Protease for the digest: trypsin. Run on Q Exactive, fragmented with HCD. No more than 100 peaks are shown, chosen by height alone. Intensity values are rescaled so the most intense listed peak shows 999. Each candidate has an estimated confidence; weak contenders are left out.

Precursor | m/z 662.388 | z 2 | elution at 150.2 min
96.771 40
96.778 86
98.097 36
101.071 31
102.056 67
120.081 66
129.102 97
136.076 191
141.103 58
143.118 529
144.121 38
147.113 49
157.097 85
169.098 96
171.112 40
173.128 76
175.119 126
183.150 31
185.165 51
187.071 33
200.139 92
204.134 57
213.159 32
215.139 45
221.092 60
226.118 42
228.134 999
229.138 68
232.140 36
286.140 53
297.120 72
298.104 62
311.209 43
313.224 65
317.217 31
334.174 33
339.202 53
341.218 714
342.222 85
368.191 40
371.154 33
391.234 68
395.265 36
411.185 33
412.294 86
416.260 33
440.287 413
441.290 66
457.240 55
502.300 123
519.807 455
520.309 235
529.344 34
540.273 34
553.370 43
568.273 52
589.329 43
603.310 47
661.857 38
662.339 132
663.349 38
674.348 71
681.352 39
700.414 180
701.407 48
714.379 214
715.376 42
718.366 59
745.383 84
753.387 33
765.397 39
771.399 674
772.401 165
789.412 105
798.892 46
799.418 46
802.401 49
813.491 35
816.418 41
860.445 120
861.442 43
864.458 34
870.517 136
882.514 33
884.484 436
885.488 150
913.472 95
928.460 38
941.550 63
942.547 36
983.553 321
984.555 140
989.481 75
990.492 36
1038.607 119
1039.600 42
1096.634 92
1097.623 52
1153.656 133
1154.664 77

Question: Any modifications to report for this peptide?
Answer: Yes. Modification entry: carbamidomethylation on the N-terminus.

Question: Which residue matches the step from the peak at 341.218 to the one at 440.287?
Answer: Gap: 99.069 | Match: valine (V) | Residue mass: 99.068

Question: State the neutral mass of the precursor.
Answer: Take the m/z, subtract 1.00728, multiply what remains by 2, and you get 1322.761 Da.

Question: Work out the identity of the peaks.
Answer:
129.10,y1-H2O
143.12,a1
144.12,a1 iso1
147.11,y1
171.11,b1
185.17,int. IV-CO
200.14,a2
204.13,y2
213.16,int. IV
228.13,b2
229.14,b2 iso1
313.22,a3
317.22,y3
341.22,b3
342.22,b3 iso1
412.29,a4
440.29,b4
441.29,b4 iso1
502.30,y6
553.37,b5
714.38,y8
753.39,y9-H2O
771.40,y9
772.40,y9 iso1
884.48,y10
885.49,y10 iso1
983.55,y11
984.56,y11 iso1
1096.63,y12
1153.66,y13
1154.66,y13 iso1

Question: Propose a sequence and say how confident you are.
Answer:
#1 [+57.0215]-IGIVLGPDGGALGK 0.90

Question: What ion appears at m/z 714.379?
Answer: It is y8 at m/z 714.379: the last 8 residues (PDGGALGK), charge 1+.

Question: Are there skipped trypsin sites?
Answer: It has none.

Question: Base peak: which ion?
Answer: The ion b2 gives the peak at m/z 228.134; it corresponds to the first 2 residues (IG), charge 1+.